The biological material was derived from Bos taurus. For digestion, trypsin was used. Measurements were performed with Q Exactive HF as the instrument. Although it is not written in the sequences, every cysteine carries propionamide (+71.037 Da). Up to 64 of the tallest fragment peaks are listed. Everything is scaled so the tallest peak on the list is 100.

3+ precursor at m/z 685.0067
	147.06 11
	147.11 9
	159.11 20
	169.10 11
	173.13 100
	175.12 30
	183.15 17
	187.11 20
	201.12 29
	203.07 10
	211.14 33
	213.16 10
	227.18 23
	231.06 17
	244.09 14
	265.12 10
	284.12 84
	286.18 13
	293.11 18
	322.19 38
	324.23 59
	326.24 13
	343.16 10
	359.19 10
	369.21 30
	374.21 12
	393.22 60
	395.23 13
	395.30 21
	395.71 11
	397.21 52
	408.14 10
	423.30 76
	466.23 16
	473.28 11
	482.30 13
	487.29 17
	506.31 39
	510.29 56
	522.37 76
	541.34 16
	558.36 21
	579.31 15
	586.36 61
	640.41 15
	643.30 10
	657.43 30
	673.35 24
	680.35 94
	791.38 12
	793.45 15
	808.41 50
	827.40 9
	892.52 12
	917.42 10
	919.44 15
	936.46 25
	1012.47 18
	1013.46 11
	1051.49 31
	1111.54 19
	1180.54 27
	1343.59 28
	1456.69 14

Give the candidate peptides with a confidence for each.
1. SLPADILYEDQQCLAFR [very strong, 99%]

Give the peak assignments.
a2 173.13
y1 175.12
b2 201.12
internal PAD 284.12
y2 322.19
b4 369.21
y3 393.22
internal LPAD 397.21
internal YED 408.14
b5-H2O 466.23
y4 506.31
internal PADIL 510.29
b6-H2O 579.31
internal PADILY 673.35
y5 680.35
y6-NH3 791.38
y6 808.41
y7-NH3 919.44
y7 936.46
y8 1051.49
y9 1180.54
y10 1343.59
y11 1456.69